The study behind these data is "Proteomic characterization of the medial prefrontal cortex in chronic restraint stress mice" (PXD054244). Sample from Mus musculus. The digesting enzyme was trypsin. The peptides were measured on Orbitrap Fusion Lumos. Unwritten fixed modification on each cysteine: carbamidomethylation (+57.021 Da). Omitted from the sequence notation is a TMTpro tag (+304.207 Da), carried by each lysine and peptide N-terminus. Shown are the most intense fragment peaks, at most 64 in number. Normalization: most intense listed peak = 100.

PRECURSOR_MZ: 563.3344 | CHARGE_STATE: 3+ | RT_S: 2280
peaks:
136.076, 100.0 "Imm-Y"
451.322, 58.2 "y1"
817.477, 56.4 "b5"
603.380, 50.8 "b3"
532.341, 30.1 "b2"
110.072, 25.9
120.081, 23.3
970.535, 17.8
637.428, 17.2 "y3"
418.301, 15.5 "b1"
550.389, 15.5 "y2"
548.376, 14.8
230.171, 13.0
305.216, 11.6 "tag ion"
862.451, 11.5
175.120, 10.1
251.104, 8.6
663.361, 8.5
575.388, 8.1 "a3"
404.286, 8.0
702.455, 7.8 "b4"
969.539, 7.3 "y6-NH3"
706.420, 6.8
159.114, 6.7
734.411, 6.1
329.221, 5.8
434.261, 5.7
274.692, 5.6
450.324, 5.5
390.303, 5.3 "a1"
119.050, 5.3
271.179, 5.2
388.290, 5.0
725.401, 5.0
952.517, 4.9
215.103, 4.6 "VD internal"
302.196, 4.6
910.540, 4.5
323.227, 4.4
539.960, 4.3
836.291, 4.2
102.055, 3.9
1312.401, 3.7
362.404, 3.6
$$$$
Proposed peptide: INAVDYASVK, probability 99%
Modifications: only the fixed ones
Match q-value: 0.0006
Observed mass: 1686.981 Da